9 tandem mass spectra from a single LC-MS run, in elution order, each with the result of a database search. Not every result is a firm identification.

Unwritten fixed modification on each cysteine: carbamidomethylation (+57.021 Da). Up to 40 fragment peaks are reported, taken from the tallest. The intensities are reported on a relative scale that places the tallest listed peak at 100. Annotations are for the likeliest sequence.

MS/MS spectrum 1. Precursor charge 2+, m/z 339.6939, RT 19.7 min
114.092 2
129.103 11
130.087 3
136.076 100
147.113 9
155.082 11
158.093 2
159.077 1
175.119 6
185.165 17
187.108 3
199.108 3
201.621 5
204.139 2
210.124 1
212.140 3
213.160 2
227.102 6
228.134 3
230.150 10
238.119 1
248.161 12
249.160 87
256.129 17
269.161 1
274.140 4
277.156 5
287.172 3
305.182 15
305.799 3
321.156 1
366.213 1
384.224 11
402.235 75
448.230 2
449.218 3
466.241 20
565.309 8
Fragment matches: nothing assigned
Likeliest peptide: unidentified

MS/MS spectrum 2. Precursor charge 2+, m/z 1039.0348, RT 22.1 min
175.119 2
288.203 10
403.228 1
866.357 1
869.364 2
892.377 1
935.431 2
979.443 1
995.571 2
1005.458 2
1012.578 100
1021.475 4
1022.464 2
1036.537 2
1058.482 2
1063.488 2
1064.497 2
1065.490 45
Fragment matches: nothing assigned
Likeliest peptide: no confident match

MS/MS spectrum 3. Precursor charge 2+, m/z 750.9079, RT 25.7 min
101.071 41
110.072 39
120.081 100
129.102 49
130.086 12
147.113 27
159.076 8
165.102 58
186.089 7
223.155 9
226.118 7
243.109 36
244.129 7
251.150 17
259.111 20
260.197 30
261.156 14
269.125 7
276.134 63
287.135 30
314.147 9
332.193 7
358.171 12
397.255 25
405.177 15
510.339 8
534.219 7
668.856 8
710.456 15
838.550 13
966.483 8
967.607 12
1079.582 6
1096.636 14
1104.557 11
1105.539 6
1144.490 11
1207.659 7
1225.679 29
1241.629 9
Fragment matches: y1 +K 147.113; y2 +L 260.197; y3 +H 397.255; y4 +L 510.339; y6 +SL 710.456; y7 +K 838.550; y9 +EE 1096.636; y10 +E 1225.679; b2 +FQ 276.134; b3 +E 405.177; b4 +E 534.219; b9 1104.557; y1-H2O 129.102; y1-NH3 130.086; y10-H2O 1207.659; b2-NH3 259.111; LH-CO internal 223.155; LH internal 251.150; imm Q 101.071; imm H 110.072; imm F 120.081
Likeliest peptide: FQEEEKSLLHLK
Confidence: 99%
Molecular formula: C68H109N17O21 | Theoretical neutral mass: 1499.7984 Da | Matched intensity: 68% | Bond coverage: 9 of 11 | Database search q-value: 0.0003 | Taxon: Homo sapiens

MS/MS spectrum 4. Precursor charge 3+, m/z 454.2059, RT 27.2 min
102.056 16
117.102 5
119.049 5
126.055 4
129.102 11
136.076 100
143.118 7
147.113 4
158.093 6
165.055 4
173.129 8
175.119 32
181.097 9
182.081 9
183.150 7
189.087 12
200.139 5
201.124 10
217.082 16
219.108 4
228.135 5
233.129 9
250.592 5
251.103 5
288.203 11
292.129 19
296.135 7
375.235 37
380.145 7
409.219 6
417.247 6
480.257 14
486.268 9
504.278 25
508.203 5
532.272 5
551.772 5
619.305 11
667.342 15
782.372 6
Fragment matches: y1 +R 175.119; y2 +L 288.203; y3 +S 375.235; y4 +E 504.278; y5 +Y 667.342; y6 +D 782.372; b2 +SE 217.082; b3 +Y 380.145; b4 +Q 508.203; y1-NH3 158.093; y4-H2O 486.268; a2 189.087; SL-CO internal 173.129; SL internal 201.124; YQ internal 292.129; imm E 102.056; imm Y 136.076
Likeliest peptide: SEYQADYESLR
Confidence: 99%
Molecular formula: C58H85N15O23 | Theoretical neutral mass: 1359.5943 Da | Matched intensity: 69% | Bond coverage: 9 of 10 | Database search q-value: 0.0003 | Taxon: Homo sapiens

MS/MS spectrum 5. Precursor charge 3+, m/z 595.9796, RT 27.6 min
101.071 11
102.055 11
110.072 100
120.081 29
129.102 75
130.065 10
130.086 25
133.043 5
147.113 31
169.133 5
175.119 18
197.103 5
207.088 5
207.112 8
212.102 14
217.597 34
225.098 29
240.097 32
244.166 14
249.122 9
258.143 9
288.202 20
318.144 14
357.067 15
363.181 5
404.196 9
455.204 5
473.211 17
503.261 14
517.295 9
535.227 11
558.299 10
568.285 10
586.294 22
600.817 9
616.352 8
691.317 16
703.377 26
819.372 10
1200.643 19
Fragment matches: y1 +K 147.113; y5 517.295; y6 +W 703.377; y11 1200.643; y11++ 600.817; b2 +HS 225.098; b4 +TF 473.211; b5 +I 586.294; y1-H2O 129.102; y1-NH3 130.086; y2-H2O 258.143; b2-H2O 207.088; b4-H2O 455.204; b5-H2O 568.285; a2 197.103; a5 558.299; TF internal 249.122; imm E 102.055; imm H 110.072; imm F 120.081
Likeliest peptide: HSTFIPGTNKWAGLEK
Confidence: 90%
Molecular formula: C82H124N22O23 | Theoretical neutral mass: 1784.9210 Da | Matched intensity: 62% | Bond coverage: 6 of 15 | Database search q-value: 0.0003 | Taxon: Homo sapiens

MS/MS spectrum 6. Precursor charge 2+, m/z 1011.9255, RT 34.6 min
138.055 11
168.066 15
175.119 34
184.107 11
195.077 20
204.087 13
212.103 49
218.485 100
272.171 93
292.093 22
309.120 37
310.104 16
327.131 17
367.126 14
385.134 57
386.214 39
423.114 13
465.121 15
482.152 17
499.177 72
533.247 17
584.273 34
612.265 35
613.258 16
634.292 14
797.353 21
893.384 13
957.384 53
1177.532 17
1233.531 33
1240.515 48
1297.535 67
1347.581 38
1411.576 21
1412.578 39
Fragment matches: y1 +R 175.119; y2 +P 272.171; y3 +N 386.214; y4 +M[Oxidation] 533.247; y5 +T 634.292; y6 +Y 797.353; y7 +C 957.384; y9 +PW 1240.515; y10 +G 1297.535; y11 +N 1411.576; b2 +NP 212.103; b3 +D 327.131; b5 +GD 499.177; b6 +I 612.265; y7-CH4SO 893.384; y11-CH4SO 1347.581; b2-NH3 195.077; b3-H2O 309.120; b3-NH3 310.104; b4-NH3 367.126; b5-NH3 482.152; a2 184.107; PDGD internal 385.134
Likeliest peptide: NPDGDINGPWCYTM[Oxidation]NPR
Confidence: 99%
Molecular formula: C85H123N25O29S2 | Theoretical neutral mass: 2021.8360 Da | Matched intensity: 71% | Bond coverage: 13 of 16 | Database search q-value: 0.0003 | Taxon: Homo sapiens

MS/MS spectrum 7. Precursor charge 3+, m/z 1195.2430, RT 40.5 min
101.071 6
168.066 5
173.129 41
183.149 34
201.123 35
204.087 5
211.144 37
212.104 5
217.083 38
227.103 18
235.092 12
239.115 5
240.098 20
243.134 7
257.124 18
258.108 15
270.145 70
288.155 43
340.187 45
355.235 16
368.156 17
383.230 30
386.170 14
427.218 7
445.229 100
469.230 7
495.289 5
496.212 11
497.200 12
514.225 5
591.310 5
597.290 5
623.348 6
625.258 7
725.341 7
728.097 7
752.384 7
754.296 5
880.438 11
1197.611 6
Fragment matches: nothing assigned
Likeliest peptide: unknown

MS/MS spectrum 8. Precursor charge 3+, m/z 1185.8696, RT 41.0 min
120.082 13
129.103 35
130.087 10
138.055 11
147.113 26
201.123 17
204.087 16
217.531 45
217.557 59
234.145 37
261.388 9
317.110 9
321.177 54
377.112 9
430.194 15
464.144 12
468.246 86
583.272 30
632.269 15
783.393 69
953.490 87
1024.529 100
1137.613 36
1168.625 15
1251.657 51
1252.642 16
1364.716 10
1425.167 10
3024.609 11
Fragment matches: y1 +K 147.113; y2 +S 234.145; y3 +S 321.177; y4 +F 468.246; y5 +D 583.272; y7 +SL 783.393; y9 +GL 953.490; y10 +A 1024.529; y11 +I 1137.613; y12 +N 1251.657; b2 +LS 201.123; b4 +ND 430.194; y1-H2O 129.103; y1-NH3 130.087; SND internal 317.110; imm F 120.082
Likeliest peptide: LSNDMM[Oxidation]GSYAEM[Oxidation]KFDHTNSLNIAGLSLDFSSK
Confidence: 40%
Lower-ranked matches: LSNDM[Oxidation]M[Oxidation]GSYAEMKFDHTNSLNIAGLSLDFSSK, probability 25%; LSNDM[Oxidation]MGSYAEM[Oxidation]KFDHTNSLNIAGLSLDFSSK, probability 25%
These differ only in where the modification sits.
Taxon: Homo sapiens

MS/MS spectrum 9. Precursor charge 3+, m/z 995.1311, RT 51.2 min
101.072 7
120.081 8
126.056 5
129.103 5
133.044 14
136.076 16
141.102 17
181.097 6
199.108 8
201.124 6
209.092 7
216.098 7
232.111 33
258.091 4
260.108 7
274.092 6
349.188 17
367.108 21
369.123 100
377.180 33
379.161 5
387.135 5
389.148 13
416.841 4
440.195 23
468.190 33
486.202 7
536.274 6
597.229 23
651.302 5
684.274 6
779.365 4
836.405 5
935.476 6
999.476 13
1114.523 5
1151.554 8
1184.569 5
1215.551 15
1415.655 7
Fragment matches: nothing assigned
Likeliest peptide: unassigned
Part of the spectrum fits: EPCVESLVSQYFQTVTDYGKDLM[Oxidation]EK, charge 3, m/z 994.80; its peaks: b3 387.135; b4 486.202; y4 536.274; y5 651.302; y8 999.476; y10 1215.551

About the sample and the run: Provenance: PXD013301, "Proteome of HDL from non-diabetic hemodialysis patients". Sample origin: Homo sapiens. Experimental condition: material: HDL from plasma; clinical group: hemodialysis, non-diabetic. The protease used was trypsin. Spectra from Q Exactive.